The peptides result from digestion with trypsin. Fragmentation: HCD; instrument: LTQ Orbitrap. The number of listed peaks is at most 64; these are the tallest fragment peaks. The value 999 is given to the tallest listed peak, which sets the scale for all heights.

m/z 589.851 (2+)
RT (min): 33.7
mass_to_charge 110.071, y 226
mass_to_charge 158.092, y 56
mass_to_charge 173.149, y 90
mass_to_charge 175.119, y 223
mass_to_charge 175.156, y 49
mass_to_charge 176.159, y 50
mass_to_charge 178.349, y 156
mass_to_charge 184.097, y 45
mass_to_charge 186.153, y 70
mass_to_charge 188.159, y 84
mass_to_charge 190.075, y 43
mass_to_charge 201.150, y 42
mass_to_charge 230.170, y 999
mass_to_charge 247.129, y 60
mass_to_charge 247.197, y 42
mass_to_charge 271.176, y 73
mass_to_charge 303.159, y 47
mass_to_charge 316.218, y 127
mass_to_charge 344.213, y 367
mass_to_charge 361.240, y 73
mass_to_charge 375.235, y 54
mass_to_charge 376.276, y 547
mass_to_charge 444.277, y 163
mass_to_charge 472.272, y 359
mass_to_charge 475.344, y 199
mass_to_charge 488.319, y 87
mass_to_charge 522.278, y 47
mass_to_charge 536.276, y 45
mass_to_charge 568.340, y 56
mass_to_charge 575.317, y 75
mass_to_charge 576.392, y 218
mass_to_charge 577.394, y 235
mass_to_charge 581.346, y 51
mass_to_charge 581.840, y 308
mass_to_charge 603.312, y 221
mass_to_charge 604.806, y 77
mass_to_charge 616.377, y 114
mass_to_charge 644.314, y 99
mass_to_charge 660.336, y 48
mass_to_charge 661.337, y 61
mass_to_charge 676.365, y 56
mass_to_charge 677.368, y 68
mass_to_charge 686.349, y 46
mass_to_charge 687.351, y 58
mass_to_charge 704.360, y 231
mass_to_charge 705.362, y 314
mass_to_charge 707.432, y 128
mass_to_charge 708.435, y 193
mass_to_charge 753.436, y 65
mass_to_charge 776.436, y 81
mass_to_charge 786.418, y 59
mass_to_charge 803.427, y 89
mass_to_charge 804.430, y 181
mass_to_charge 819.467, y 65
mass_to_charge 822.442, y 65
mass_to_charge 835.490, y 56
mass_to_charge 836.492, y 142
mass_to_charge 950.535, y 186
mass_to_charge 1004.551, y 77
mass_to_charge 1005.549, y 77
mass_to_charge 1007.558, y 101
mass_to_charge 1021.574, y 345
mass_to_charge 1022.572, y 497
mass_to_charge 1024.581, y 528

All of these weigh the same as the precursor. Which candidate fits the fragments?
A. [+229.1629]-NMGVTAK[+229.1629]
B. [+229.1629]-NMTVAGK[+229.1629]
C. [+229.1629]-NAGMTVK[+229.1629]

C

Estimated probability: 0.95
Annotated peaks: {"376.276": "y1+", "475.344": "y2+", "576.392": "y3+", "707.432": "y4+", "835.490": "y6+", "344.213": "b1+", "472.272": "b3+", "603.312": "b4+", "704.360": "b5+", "803.427": "b6+", "686.349": "b5-H2O+", "316.218": "a1+", "444.277": "a3+", "575.317": "a4+", "676.365": "a5+", "230.170": "tag ion"}